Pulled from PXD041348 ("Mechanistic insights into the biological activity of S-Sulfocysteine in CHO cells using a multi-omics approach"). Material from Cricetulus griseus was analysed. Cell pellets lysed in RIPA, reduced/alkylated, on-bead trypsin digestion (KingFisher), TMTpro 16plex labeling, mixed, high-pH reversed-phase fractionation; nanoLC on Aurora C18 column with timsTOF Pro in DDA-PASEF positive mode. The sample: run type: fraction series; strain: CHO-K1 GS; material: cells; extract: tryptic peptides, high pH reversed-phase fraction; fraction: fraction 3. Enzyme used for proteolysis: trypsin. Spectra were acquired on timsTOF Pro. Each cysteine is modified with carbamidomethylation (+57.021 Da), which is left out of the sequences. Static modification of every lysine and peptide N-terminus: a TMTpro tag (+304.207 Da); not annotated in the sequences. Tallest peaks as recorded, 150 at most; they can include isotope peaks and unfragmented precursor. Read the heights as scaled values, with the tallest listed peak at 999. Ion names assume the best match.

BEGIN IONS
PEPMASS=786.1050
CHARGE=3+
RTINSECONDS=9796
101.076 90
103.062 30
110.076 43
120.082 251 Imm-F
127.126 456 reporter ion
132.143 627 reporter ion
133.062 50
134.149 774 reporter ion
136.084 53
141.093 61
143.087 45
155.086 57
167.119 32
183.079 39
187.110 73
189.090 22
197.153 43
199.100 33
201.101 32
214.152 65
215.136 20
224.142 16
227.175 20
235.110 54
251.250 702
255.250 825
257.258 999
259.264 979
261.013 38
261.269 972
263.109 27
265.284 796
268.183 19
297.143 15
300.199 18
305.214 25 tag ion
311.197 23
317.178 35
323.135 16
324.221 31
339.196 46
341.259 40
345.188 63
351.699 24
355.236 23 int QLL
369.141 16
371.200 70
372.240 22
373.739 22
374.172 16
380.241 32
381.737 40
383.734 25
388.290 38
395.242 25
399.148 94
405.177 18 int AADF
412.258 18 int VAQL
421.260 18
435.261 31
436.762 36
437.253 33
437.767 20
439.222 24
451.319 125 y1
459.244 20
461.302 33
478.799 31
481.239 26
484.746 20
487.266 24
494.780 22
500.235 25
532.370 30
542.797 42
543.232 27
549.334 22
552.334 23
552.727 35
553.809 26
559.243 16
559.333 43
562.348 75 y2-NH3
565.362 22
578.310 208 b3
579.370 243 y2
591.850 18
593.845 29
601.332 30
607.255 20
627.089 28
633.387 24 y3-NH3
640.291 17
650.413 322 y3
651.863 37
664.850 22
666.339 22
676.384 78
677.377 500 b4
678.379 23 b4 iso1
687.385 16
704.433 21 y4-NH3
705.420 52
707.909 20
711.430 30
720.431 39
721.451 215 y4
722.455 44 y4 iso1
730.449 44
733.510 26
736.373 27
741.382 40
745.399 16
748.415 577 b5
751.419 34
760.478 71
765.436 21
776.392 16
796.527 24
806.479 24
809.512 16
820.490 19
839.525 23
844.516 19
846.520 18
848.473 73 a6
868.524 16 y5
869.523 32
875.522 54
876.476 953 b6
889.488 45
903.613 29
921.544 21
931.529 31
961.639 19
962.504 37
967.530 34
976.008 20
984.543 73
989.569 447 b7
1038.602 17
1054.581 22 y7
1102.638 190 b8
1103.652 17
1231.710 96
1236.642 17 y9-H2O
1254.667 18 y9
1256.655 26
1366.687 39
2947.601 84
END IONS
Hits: {"GSEVAQLLEAADFAAQK": "99%"}
Mods: only the fixed ones | Calculated mass: 2355.2931 Da | Bond coverage: 12 of 16 | Species: Cricetulus griseus | Neutral mass: 2355.293 Da | Order not fixed by the main ion series: G1-E3, E9-A10, A11-D12